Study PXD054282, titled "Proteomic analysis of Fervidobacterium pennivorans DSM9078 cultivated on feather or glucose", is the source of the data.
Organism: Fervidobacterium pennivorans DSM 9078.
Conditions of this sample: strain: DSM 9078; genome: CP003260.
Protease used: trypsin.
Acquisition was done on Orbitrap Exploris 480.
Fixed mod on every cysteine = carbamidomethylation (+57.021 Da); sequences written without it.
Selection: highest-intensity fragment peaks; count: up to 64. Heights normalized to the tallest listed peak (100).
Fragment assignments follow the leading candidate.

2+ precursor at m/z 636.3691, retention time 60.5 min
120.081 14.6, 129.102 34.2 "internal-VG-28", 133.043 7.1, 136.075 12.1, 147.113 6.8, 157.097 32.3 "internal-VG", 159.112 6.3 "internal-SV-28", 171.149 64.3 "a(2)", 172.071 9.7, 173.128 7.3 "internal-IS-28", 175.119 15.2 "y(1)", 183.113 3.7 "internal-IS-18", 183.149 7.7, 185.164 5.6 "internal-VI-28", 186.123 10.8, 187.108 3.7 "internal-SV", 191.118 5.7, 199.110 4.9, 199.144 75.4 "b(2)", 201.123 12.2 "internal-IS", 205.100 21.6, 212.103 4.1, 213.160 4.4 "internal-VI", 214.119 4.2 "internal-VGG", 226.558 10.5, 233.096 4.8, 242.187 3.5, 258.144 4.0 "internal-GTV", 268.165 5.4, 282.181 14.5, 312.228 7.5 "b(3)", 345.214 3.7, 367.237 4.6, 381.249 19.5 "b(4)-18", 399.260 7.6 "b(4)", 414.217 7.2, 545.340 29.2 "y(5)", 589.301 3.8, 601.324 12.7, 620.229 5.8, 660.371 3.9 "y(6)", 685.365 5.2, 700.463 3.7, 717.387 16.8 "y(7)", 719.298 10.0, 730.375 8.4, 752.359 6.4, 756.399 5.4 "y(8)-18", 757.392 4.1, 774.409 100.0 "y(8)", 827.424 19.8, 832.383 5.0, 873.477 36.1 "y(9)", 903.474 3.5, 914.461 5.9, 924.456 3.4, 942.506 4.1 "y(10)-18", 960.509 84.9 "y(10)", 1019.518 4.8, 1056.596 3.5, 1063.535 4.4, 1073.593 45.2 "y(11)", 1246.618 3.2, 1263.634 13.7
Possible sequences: {"VVISVGGDGTVLR": 0.99}
Molecular formula: C55H98N16O18
Precursor mass error: -0.7 ppm
From protein: NAD kinase (nadK, H9UAJ3)
Protein positions: 51-63
Cleavage: one end was not made by the enzyme